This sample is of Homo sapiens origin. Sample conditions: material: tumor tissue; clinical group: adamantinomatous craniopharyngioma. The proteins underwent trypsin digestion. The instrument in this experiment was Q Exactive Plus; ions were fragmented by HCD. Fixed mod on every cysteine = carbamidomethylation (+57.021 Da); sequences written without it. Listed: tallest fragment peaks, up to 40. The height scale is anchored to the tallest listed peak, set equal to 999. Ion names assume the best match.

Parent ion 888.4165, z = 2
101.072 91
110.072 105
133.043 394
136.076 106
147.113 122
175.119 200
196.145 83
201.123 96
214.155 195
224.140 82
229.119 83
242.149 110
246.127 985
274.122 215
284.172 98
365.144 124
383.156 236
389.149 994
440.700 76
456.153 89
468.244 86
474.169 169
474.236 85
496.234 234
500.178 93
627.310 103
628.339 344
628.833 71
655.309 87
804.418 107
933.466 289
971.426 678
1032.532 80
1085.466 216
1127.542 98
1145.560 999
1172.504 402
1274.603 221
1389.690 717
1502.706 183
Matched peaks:
  110.072 H immonium
  133.043 a(1)
  136.076 Y immonium
  147.113 y(1)
  201.123 ID-28 internal
  229.119 ID internal
  246.127 a(2)
  274.122 b(2)
  284.172 y(2)
  389.149 b(3)
  1127.542 y(10)-18
  1145.560 y(10)
  1274.603 y(11)
  1502.706 y(13)
Top candidate: CIDLEPDNATTYVHK - 0.99
Modifications: only the fixed ones
Error: -0.6 ppm
Share of listed intensity explained: 48%
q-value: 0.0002
Protein: Mitochondrial import receptor subunit TOM70 (TOMM70, O94826)
Protein positions: 502-516
Neutral mass: 1774.818 Da
Order taken from the database: C1-I2, P6-V13